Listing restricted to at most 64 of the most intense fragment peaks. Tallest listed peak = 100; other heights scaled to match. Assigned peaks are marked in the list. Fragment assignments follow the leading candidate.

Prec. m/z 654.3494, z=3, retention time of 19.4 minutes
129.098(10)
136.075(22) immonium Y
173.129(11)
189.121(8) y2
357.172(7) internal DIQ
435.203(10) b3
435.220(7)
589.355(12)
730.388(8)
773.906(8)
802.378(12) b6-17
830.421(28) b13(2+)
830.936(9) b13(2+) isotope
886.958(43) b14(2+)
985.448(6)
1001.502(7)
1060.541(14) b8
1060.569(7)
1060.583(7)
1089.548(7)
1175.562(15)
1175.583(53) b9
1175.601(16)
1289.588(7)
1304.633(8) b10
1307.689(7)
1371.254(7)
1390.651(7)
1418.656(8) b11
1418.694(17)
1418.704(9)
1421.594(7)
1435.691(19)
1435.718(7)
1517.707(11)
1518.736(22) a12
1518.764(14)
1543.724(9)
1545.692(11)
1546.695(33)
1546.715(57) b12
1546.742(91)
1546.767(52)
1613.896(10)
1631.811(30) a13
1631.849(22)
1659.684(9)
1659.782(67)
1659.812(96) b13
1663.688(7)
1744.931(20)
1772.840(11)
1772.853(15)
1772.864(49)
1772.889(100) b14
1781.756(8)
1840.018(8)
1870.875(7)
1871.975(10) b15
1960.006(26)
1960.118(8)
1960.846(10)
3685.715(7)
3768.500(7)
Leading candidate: YRDIRDIQDENQLLVA
Match probability: 99%
Lower-ranked matches: none close
Mods: none
Calculated mass: 1960.0014 Da
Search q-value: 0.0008
Source protein: Syntaxin-11 (STX11, O75558)
Order taken from the database: Y1-D3, I4-Q8

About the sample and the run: Species sampled: Homo sapiens. Digestion: none; peptides measured without protease treatment. Instrument | TripleTOF 5600.